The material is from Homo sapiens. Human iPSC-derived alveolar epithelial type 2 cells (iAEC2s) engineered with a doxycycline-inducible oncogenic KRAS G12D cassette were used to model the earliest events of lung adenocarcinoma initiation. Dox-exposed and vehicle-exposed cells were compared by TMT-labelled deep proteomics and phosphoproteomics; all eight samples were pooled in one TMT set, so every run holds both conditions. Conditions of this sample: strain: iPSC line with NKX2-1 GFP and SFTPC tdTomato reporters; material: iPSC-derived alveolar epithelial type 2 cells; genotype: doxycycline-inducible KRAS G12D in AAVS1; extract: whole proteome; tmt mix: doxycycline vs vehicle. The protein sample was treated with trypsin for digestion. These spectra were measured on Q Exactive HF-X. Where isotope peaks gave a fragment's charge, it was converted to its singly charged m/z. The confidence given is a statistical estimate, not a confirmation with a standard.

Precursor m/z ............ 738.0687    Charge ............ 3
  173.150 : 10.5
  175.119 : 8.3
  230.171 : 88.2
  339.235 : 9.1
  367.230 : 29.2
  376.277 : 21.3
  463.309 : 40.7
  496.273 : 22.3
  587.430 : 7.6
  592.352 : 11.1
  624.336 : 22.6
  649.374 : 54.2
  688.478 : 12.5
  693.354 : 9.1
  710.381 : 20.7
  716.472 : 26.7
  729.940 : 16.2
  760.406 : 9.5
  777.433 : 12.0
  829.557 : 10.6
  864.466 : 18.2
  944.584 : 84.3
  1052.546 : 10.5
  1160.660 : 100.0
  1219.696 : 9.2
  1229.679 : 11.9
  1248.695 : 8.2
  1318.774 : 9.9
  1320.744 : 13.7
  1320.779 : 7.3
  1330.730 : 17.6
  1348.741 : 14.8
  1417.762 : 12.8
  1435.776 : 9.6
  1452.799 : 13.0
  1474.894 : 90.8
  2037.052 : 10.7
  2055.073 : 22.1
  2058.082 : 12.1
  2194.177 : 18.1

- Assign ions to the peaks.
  {"376.28": "y1", "463.31": "y2", "592.35": "y3", "649.37": "y4", "777.43": "y5", "864.47": "y6", "1052.55": "y8", "587.43": "b1", "716.47": "b2", "829.56": "b3", "944.58": "b4", "1160.66": "b6", "1348.74": "b8", "1435.78": "b9", "760.41": "y5-NH3", "1229.68": "b7-H2O", "1330.73": "b8-H2O", "1417.76": "b9-H2O", "688.48": "a2", "1320.74": "a8", "230.17": "cleaved tag"}

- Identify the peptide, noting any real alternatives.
  [TMT6plex]-K[TMT6plex]EIDTDSTSQGESK[TMT6plex]
Match probability: 0.99

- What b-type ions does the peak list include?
  b1, b2, b3, b4, b6, b8 and b9.

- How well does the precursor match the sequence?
  m/z (calc) = 738.0686; error = +0.2 ppm.

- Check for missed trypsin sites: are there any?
  Yes: after K1 (1 in all).